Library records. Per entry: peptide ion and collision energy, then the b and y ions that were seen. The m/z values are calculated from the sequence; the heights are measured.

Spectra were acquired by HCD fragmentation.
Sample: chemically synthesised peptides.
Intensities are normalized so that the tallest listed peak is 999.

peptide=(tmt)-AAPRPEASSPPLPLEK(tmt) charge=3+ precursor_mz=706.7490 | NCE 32
(1403.7844, 120) (b12); (1267.7460, 20) (y10); (1109.6768, 20) (y8); (1096.5948, 170) (b9); (1022.6448, 130) (y7); (1009.5628, 30) (b8); (925.5920, 180) (y6); (909.5198, 50) (y15 2+); (874.0012, 40) (y14 2+); (871.9855, 80) (b15 2+);
(851.4937, 10) (b6); (828.5392, 80) (y5); (807.4643, 60) (b14 2+); (750.9222, 50) (b13 2+); (715.4551, 999) (y4); (702.3959, 769) (b12 2+); (645.8538, 320) (b11 2+); (625.3983, 20) (b4); (618.4024, 140) (y3); (597.3275, 220) (b10 2+);
(555.3420, 10) (y8 2+); (548.8011, 350) (b9 2+); (511.8260, 609) (y7 2+); (505.3183, 240) (y2); (463.2996, 20) (y6 2+); (461.7690, 30) (b7 2+); (426.2505, 110) (b6 2+); (414.7733, 10) (y5 2+); (376.2757, 260) (y1); (372.2444, 70) (b2);
(358.2312, 370) (y4 2+); (313.2028, 100) (b4 2+); (301.2073, 60) (b1)

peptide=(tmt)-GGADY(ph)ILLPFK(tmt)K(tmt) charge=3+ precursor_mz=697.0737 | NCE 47
(1203.8229, 20) (y6); (1112.5591, 20) (b8); (1090.7389, 30) (y5); (999.4750, 120) (b7); (977.6548, 230) (y4); (886.3909, 250) (b6); (880.6021, 40) (y3); (773.3068, 569) (b5); (733.5336, 60) (y2); (545.8730, 30) (y5 2+);
(530.2772, 999) (b4); (489.3311, 180) (y4 2+); (415.2502, 130) (b3); (376.2757, 260) (y1); (367.2704, 20) (y2 2+); (344.2131, 140) (b2); (287.1917, 110) (b1)

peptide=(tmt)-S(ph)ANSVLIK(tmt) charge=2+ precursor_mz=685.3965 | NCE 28
(994.5172, 200) (b7); (973.6243, 300) (y7); (902.5872, 200) (y6); (881.4331, 180) (b6); (788.5443, 250) (y5); (768.3491, 40) (b5); (701.5123, 250) (y4); (669.2806, 50) (b4); (602.4438, 579) (y3); (582.2486, 140) (b3);
(489.3598, 410) (y2); (468.2057, 40) (b2); (397.1686, 410) (b1); (376.2757, 999) (y1)

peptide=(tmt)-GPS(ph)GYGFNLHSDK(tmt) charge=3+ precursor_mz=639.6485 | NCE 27
(1202.5444, 110) (b9); (1089.4604, 100) (b8); (975.4175, 40) (b7); (828.4777, 30) (y5); (828.3491, 70) (b6); (815.8768, 20) (y12 2+); (771.3276, 100) (b5); (715.3936, 470) (y4); (713.8214, 110) (b11 2+); (683.8513, 320) (y10 2+);
(670.3053, 330) (b10 2+); (655.3406, 40) (y9 2+); (578.3347, 999) (y3); (573.8089, 110) (y8 2+); (551.2428, 70) (b3); (491.3027, 240) (y2); (471.7639, 120) (y6 2+); (414.7425, 170) (y5 2+); (376.2757, 170) (y1); (358.2004, 779) (y4 2+);
(287.1917, 60) (b1)

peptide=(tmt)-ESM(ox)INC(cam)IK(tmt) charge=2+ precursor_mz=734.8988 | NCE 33
(1110.5848, 125) (y7); (1093.5220, 62) (b7); (980.4379, 125) (b6); (876.5175, 250) (y5); (820.4072, 62) (b5); (763.4333, 624) (y4); (706.3643, 187) (b4); (649.3904, 312) (y3); (593.2802, 187) (b3); (489.3598, 250) (y2);
(446.2448, 312) (b2); (376.2757, 999) (y1); (359.2128, 749) (b1)